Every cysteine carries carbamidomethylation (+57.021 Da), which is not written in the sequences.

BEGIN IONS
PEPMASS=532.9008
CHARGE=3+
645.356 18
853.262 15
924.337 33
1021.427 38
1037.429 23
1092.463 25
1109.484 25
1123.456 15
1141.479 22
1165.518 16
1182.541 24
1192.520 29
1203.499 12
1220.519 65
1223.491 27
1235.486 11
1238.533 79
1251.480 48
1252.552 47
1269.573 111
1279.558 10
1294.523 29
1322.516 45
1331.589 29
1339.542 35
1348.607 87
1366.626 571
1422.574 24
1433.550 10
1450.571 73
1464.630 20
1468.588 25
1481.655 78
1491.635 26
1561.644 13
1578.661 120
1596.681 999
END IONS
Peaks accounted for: no ion series assigned
ID: not identified
Observed mass: 1595.681 Da

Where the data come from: Sample from Homo sapiens. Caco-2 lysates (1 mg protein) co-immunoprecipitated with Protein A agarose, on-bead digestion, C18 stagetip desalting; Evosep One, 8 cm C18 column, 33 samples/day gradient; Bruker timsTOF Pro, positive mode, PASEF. Conditions of this sample: strain: Caco-2; material: cells. Peptides were produced with trypsin as the protease. Fragments with a clear isotope pattern were recalculated as singly charged ions.